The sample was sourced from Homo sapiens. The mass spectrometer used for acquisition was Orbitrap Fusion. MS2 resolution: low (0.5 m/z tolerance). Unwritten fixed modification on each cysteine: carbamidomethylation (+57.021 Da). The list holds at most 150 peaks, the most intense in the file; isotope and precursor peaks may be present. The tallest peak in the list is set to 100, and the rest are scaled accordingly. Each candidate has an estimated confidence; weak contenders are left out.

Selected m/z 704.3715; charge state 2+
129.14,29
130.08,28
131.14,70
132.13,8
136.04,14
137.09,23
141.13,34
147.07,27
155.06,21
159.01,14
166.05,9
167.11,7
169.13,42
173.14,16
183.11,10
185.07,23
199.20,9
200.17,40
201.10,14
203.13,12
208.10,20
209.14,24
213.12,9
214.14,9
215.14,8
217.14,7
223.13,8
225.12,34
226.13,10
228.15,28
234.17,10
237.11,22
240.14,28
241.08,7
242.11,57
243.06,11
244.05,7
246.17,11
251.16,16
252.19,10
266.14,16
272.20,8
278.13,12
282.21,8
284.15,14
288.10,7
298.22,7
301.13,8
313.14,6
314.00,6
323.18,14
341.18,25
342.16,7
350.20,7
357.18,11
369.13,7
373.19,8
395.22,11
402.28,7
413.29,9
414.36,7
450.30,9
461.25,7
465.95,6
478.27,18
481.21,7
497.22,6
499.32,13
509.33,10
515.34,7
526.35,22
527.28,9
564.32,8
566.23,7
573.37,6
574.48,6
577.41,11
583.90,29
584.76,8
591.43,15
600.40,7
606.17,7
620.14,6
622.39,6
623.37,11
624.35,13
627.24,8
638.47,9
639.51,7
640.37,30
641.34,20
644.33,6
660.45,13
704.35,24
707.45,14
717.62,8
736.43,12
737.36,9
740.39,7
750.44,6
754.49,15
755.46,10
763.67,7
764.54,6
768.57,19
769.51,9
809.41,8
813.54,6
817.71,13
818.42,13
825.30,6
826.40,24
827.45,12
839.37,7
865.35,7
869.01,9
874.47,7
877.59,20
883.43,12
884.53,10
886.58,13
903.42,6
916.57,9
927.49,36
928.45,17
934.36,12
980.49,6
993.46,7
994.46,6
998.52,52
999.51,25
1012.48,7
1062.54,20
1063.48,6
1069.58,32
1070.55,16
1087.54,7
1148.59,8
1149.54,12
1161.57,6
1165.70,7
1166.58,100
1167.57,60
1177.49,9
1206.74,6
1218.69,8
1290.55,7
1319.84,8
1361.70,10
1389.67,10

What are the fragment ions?
y1 +K(+8.01) (155.06), y2 +E (284.15), y3 +E (413.29), y4 +L (526.35), y5 +N (640.37), y6 +W (826.40), y7 +T (927.49), y8 +A (998.52), y9 +A (1069.58), y10 +P (1166.58), y10^2 (583.90), b2 +LQ (242.11), b5 +PAA (481.21), y1-H2O (137.09), y2-H2O (266.14), y3-H2O (395.22), y5-H2O (622.39), y5-NH3 (623.37), y6-NH3 (809.41), y8-H2O (980.49), y10-H2O (1148.59), y10-NH3 (1149.54), b2-NH3 (225.12), b6-H2O (564.32), b7-H2O (750.44), b8-NH3 (865.35), a7 (740.39), imm. W (159.01), y4 M+1 (527.28), y6 M+1 (827.45), y7 M+1 (928.45), y8 M+1 (999.51), y9 M+1 (1070.55), y10 M+1 (1167.57)

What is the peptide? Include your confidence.
LQPAATWNLEEK(+8.01) (0.99)

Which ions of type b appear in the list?
b2 and b5.

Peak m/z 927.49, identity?
At m/z 927.49: y7, corresponding to the last 7 residues (TWNLEEK), charge 1+.

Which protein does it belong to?
F-BAR domain only protein 1 (FCHO1, O14526), residues 803 to 814.